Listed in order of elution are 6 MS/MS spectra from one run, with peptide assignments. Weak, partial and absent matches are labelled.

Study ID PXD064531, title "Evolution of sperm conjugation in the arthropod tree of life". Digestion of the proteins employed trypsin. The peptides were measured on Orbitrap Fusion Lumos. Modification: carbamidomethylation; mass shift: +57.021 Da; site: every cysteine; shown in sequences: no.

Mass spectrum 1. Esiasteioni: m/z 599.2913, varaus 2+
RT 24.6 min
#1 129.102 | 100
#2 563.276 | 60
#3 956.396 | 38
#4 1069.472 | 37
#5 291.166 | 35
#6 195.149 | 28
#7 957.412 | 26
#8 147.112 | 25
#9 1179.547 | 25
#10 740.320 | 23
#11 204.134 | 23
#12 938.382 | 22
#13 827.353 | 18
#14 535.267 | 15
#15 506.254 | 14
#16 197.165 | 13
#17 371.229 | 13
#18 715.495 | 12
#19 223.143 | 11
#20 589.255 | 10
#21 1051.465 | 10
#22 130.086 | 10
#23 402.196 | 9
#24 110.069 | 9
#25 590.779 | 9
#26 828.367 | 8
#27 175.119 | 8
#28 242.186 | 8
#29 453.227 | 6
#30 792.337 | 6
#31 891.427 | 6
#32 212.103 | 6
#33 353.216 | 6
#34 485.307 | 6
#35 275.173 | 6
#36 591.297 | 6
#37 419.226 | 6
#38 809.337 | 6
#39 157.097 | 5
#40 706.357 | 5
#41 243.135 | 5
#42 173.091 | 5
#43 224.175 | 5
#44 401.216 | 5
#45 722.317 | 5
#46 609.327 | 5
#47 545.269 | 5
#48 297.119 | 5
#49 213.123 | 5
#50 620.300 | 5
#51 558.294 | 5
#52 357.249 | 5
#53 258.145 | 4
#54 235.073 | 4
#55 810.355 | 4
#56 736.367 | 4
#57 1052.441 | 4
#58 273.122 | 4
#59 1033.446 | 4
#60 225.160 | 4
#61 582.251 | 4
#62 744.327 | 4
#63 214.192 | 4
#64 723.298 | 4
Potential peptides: unknown

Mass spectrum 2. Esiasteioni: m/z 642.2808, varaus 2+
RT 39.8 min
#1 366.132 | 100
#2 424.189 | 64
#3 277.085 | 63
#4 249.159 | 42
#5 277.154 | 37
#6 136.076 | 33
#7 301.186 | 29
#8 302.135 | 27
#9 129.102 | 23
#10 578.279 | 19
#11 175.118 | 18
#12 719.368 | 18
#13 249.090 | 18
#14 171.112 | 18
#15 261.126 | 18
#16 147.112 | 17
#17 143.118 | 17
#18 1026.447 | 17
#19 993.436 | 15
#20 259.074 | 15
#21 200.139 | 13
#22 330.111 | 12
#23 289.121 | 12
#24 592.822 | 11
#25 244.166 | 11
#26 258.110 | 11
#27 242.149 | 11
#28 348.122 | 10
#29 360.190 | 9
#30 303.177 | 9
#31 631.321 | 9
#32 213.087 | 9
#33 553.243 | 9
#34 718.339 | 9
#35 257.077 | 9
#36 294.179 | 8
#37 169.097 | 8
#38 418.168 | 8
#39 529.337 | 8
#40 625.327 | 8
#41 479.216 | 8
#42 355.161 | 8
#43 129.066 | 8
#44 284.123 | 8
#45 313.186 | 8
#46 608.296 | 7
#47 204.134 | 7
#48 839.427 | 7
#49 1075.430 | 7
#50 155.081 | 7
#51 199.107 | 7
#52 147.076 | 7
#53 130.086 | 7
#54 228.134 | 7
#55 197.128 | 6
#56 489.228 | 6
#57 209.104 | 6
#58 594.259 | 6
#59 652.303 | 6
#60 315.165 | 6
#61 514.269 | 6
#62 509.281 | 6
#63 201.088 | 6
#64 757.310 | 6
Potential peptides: unassigned

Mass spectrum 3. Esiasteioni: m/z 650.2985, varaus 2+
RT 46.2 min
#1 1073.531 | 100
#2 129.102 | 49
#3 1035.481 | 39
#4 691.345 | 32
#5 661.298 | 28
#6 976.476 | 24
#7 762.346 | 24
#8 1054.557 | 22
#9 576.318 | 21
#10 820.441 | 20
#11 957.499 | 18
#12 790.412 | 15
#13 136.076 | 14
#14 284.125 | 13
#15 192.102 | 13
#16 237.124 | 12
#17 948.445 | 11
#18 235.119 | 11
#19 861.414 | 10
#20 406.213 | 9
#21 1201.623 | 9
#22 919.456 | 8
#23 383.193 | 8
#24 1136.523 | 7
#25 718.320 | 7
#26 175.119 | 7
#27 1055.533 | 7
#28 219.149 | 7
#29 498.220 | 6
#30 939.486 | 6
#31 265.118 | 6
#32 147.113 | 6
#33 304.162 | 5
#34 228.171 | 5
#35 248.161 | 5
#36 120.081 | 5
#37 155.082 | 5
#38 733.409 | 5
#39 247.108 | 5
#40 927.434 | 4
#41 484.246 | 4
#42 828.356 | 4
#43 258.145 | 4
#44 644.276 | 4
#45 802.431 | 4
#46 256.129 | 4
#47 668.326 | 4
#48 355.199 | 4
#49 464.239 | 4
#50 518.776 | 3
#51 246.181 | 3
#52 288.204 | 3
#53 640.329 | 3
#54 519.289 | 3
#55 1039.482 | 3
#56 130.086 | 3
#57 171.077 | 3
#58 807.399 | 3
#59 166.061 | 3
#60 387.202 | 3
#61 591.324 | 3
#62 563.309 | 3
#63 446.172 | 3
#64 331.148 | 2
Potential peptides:
1. YTSAVTPM[Oxidation]EER, 0.70
Assigned peaks:
#1 1073.531 | 100 ?
#2 129.102 | 49 ?
#3 1035.481 | 39 y9
#4 691.345 | 32 ?
#5 661.298 | 28 ?
#6 976.476 | 24 ?
#7 762.346 | 24 ?
#8 1054.557 | 22 ?
#9 576.318 | 21 ?
#10 820.441 | 20 ?
#11 957.499 | 18 ?
#12 790.412 | 15 ?
#13 136.076 | 14 Imm-Y
#14 284.125 | 13 ?
#15 192.102 | 13 ?
#16 237.124 | 12 a2
#17 948.445 | 11 y8
#18 235.119 | 11 ?
#19 861.414 | 10 ?
#20 406.213 | 9 ?
#21 1201.623 | 9 ?
#22 919.456 | 8 ?
#23 383.193 | 8 ?
#24 1136.523 | 7 y10
#25 718.320 | 7 ?
#26 175.119 | 7 y1
#27 1055.533 | 7 ?
#28 219.149 | 7 ?
#29 498.220 | 6 ?
#30 939.486 | 6 ?
#31 265.118 | 6 b2
#32 147.113 | 6 ?
#33 304.162 | 5 y2
#34 228.171 | 5 ?
#35 248.161 | 5 ?
#36 120.081 | 5 ?
#37 155.082 | 5 ?
#38 733.409 | 5 ?
#39 247.108 | 5 b2-H2O
#40 927.434 | 4 ?
#41 484.246 | 4 ?
#42 828.356 | 4 ?
#43 258.145 | 4 ?
#44 644.276 | 4 ?
#45 802.431 | 4 ?
#46 256.129 | 4 ?
#47 668.326 | 4 ?
#48 355.199 | 4 ?
#49 464.239 | 4 ?
#50 518.776 | 3 ?
#51 246.181 | 3 ?
#52 288.204 | 3 ?
#53 640.329 | 3 ?
#54 519.289 | 3 ?
#55 1039.482 | 3 ?
#56 130.086 | 3 ?
#57 171.077 | 3 ?
#58 807.399 | 3 ?
#59 166.061 | 3 ?
#60 387.202 | 3 ?
#61 591.324 | 3 ?
#62 563.309 | 3 ?
#63 446.172 | 3 ?
#64 331.148 | 2 ?

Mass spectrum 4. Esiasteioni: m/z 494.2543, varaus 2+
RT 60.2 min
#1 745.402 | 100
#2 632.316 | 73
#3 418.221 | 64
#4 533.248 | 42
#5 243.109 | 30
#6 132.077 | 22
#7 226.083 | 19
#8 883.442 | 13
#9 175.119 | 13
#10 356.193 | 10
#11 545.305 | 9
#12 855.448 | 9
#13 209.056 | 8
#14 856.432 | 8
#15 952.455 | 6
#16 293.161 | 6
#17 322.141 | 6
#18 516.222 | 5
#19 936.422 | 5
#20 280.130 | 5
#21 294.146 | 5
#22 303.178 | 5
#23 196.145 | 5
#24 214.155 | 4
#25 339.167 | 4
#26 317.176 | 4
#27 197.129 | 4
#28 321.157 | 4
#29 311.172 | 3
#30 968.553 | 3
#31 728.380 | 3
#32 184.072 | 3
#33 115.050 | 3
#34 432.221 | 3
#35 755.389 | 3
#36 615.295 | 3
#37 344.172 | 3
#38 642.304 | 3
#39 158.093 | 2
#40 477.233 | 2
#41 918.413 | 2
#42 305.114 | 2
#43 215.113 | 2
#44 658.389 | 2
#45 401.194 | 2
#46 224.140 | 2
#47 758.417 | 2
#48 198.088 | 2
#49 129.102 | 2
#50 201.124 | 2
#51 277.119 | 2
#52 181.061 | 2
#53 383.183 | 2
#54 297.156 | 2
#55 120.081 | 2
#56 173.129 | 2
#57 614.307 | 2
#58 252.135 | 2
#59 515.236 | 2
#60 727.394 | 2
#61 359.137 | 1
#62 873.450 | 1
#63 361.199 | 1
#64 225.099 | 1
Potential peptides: no reliable match

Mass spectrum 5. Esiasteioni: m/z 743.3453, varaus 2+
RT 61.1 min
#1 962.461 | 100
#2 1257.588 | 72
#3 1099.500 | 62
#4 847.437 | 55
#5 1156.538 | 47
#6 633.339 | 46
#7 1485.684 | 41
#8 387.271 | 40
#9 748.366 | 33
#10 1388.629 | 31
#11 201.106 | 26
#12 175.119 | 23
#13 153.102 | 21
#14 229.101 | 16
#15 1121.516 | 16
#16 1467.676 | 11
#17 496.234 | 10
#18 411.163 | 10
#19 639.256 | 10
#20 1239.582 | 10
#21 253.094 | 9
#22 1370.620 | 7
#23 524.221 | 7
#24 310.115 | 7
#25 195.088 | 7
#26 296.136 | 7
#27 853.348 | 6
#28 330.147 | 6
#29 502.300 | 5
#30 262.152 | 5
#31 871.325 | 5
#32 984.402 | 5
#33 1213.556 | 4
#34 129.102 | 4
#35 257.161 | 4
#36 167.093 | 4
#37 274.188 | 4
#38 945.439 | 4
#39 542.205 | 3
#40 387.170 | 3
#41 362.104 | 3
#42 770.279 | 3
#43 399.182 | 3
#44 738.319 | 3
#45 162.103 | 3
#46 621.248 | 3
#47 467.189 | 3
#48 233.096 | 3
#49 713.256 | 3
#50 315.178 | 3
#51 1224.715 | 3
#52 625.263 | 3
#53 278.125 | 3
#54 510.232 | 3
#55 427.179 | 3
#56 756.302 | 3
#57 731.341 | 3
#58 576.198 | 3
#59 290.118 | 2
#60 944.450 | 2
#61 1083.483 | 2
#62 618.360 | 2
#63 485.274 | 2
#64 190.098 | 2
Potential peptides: no confident match

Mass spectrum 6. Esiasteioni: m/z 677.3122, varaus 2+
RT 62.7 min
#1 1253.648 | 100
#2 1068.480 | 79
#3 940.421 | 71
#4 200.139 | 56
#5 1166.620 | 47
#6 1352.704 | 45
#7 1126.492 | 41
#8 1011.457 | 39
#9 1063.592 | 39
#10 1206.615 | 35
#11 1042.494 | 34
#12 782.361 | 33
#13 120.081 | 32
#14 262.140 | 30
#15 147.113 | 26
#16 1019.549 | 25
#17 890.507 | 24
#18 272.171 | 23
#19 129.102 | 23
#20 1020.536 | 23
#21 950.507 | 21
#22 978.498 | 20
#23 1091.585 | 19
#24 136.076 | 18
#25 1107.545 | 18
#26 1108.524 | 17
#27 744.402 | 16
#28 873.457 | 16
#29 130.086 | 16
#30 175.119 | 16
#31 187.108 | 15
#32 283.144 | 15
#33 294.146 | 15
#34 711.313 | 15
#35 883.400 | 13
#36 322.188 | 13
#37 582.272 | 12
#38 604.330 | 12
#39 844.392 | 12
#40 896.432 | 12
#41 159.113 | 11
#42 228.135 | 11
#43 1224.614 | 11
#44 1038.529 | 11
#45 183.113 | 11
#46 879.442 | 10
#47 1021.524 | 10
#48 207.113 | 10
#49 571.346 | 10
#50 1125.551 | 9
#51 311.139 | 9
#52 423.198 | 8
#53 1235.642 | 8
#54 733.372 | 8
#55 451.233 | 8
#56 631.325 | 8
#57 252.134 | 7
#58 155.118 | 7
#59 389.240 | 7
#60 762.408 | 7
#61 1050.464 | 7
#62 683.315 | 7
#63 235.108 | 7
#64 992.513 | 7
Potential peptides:
1. ADVGAGTAEMEFR, 0.99
Modifications: none
Elemental formula: C56H88N16O21S
Precursor mass error: +5.0 ppm
Protein: Plectin/eS10 N-terminal domain-containing protein (g.11422, A0A1B6G2X0)
Assigned peaks:
#1 1253.648 | 100 ?
#2 1068.480 | 79 y10
#3 940.421 | 71 y8
#4 200.139 | 56 ?
#5 1166.620 | 47 ?
#6 1352.704 | 45 ?
#7 1126.492 | 41 ?
#8 1011.457 | 39 y9
#9 1063.592 | 39 ?
#10 1206.615 | 35 ?
#11 1042.494 | 34 ?
#12 782.361 | 33 ?
#13 120.081 | 32 Imm-F
#14 262.140 | 30 ?
#15 147.113 | 26 ?
#16 1019.549 | 25 ?
#17 890.507 | 24 ?
#18 272.171 | 23 ?
#19 129.102 | 23 ?
#20 1020.536 | 23 ?
#21 950.507 | 21 ?
#22 978.498 | 20 ?
#23 1091.585 | 19 ?
#24 136.076 | 18 ?
#25 1107.545 | 18 ?
#26 1108.524 | 17 ?
#27 744.402 | 16 ?
#28 873.457 | 16 ?
#29 130.086 | 16 ?
#30 175.119 | 16 y1
#31 187.108 | 15 ?
#32 283.144 | 15 ?
#33 294.146 | 15 ?
#34 711.313 | 15 y5
#35 883.400 | 13 y7
#36 322.188 | 13 y2
#37 582.272 | 12 y4
#38 604.330 | 12 ?
#39 844.392 | 12 ?
#40 896.432 | 12 ?
#41 159.113 | 11 ?
#42 228.135 | 11 internal VGA
#43 1224.614 | 11 ?
#44 1038.529 | 11 ?
#45 183.113 | 11 ?
#46 879.442 | 10 ?
#47 1021.524 | 10 ?
#48 207.113 | 10 ?
#49 571.346 | 10 ?
#50 1125.551 | 9 ?
#51 311.139 | 9 ?
#52 423.198 | 8 ?
#53 1235.642 | 8 ?
#54 733.372 | 8 ?
#55 451.233 | 8 y3
#56 631.325 | 8 ?
#57 252.134 | 7 ?
#58 155.118 | 7 ?
#59 389.240 | 7 ?
#60 762.408 | 7 ?
#61 1050.464 | 7 y10-H2O
#62 683.315 | 7 ?
#63 235.108 | 7 ?
#64 992.513 | 7 ?